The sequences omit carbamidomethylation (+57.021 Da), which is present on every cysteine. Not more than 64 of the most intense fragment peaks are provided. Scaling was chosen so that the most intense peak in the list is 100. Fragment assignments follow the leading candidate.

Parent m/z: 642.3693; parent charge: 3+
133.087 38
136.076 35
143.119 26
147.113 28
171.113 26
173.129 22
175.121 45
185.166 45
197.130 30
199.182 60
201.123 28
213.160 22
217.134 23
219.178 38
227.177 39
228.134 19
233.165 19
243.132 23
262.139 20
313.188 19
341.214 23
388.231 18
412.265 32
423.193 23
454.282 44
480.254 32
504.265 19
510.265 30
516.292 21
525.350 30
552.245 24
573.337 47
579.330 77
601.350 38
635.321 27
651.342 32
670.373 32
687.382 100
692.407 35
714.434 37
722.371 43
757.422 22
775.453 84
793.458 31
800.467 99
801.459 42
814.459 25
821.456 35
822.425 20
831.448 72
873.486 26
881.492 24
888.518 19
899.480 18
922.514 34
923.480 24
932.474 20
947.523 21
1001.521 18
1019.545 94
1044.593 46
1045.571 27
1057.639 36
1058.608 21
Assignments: y1 +K 147.11, y2 +D 262.14, y4 +LE 504.27, y5 +F 651.34, y6 +A 722.37, y7 +V 821.46, y9 +PT 1019.55, y9^2+ 510.27, b4 480.25, b5 +V 579.33, b6 +L 692.41, b7 +T 793.46, y9-H2O 1001.52, b7-H2O 775.45, b7-H2O^2+ 388.23, b8-H2O 888.52, b16-NH3^2+ 881.49
Best hit: HQTLVLTLPTVAFLEDK (near certain)
Monoisotopic mass: 1924.0670 Da
Mass error: +9.9 ppm
Share of listed intensity explained: 29%
Bonds covered: 11 of 16
Taxon: Homo sapiens
Neutral mass: 1924.086 Da

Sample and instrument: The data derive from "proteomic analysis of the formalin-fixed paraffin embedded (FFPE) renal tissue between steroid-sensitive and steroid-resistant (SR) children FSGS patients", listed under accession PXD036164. The biological material was derived from Homo sapiens. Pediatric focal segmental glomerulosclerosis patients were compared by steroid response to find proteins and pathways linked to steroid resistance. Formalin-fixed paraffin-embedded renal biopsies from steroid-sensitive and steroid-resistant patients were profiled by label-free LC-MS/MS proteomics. Sample details: material: kidney biopsy, formalin-fixed paraffin-embedded; clinical group: focal segmental glomerulosclerosis (children). Peptides were generated by digestion with trypsin. Acquisition details: instrument Q Exactive HF, fragmentation HCD.